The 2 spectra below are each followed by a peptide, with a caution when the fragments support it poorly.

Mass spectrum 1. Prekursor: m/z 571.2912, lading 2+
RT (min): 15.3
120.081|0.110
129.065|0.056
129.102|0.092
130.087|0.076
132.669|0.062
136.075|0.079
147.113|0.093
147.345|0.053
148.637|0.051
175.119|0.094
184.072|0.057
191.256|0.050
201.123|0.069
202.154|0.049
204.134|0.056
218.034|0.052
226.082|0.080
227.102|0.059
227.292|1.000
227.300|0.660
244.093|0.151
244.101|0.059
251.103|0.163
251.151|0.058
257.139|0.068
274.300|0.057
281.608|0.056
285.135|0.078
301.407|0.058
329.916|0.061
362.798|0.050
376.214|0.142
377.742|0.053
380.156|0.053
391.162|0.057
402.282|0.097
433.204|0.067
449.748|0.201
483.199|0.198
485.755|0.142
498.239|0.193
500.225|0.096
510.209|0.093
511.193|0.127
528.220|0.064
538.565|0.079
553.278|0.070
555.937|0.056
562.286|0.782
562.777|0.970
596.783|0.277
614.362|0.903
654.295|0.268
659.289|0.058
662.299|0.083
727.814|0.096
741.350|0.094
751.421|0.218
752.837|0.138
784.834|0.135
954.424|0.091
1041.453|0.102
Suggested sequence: QDFHPDRVK
Confidence: very strong
Share of listed intensity explained: 48%
Termini: one end was not made by the enzyme
Ions assigned:
p-NH3++	562.777
y5+	614.362
p-H2O++	562.286
y6+	751.421
y7++	449.748
b8++	498.239
b2+	244.093
y6++	376.214
b4-NH3+	511.193
immonium F	120.081
y3+	402.282
a4+	500.225
b4-H2O+	510.209
y1+	147.113
y1-H2O+	129.102
b2-H2O+	226.082
internal FH	285.135
y1-NH3+	130.087
internal FH-CO	257.139
b4+	528.220
b3+	391.162

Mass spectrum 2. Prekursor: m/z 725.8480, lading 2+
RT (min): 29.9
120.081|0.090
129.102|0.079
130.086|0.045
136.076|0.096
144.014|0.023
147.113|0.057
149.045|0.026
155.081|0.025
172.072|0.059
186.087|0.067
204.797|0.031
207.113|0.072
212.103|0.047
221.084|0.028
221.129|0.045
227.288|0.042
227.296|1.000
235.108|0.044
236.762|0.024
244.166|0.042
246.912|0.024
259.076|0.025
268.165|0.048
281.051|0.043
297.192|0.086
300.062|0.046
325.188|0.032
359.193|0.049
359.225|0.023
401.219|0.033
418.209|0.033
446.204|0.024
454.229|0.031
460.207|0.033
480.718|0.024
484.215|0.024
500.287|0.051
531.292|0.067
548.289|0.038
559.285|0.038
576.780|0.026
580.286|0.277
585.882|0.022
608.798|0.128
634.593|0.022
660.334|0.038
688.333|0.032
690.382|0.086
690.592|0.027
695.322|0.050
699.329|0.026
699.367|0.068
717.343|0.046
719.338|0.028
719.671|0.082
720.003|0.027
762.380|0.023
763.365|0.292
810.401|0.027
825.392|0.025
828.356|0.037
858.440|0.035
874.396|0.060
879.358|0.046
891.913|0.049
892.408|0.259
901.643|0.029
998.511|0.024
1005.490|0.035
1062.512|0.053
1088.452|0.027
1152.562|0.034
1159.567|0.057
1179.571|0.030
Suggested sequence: AYGPGIEPTGN[+0.9840]M[+15.9949]VK
Confidence: moderate
Not ruled out: AYGPGIEP[+15.9949]TGN[+0.9840]MVK (very weak)
Same sequence; the site is what is uncertain.
Ions assigned, assuming the first:
y7+	763.365
y11++	580.286
y8+	892.408
y12++	608.798
immonium Y	136.076
y1-H2O+	129.102
a2+	207.113
y7-CH4SO+	699.367
a6+	531.292
y8-H2O+	874.396
y11+	1159.567
y1+	147.113
y10+	1062.512
internal PGI	268.165
internal GPG	212.103
y1-NH3+	130.086
b2+	235.108
b6+	559.285
y11-CH4SO++	548.289
a7+	660.334
y9+	1005.490
a5+	418.209
b7+	688.333
internal GPGI	325.188
y10-CH4SO+	998.511
b5+	446.204

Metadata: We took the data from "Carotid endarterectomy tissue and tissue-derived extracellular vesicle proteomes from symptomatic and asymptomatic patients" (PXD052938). Sample source (organism): Homo sapiens. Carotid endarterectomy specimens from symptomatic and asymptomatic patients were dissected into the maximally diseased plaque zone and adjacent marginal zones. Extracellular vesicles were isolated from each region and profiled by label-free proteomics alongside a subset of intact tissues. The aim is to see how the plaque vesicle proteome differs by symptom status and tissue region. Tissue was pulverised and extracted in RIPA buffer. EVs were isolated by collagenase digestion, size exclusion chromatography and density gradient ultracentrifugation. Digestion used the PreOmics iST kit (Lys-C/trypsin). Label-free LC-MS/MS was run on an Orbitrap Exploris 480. The proteins were cleaved with trypsin. Spectra from Orbitrap Exploris 480, fragmentation method HCD.